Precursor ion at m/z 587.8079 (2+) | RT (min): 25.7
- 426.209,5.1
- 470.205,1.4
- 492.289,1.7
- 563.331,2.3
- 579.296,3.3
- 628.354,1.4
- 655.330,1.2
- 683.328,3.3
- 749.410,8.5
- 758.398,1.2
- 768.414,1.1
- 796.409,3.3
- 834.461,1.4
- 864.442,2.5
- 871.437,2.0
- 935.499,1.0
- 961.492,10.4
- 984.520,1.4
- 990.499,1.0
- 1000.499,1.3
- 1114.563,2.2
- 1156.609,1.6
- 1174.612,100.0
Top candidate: GRPDWAIFGR
Confidence in the match: 0.99
Next best: none
Mods: none | Elemental formula: C54H79N17O13 | Mass error: -2.6 ppm | Matched intensity: 92% | Cleavages seen: 7 of 9 | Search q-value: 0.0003 | Protein match: Supervillin (Svil, Q8K4L3) | Position in protein: 1612-1621 | Protein's organism: Mus musculus | Peptide ends: one end was not made by the enzyme | Order taken from the database: G1-R2, F8-G9
Peak assignments: 426.209 is b4; 470.205 is internal PDWA; 492.289 is y4; 563.331 is y5; 579.296 is precursor-NH3^2; 655.330 is a6; 683.328 is b6; 749.410 is y6; 768.414 is a7; 796.409 is b7; 864.442 is y7; 961.492 is y8; 1000.499 is b9; 1174.612 is precursor

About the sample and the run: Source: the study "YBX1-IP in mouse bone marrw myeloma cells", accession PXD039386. The origin of the sample is Mus musculus. The sample: material: bone marrow myeloma cells; treatment: immunoprecipitation with anti-YBX1 antibody; extract: YBX1 immunoprecipitate, in-gel trypsin digest. The digestion used trypsin. Recorded with CID fragmentation (instrument: Q Exactive HF).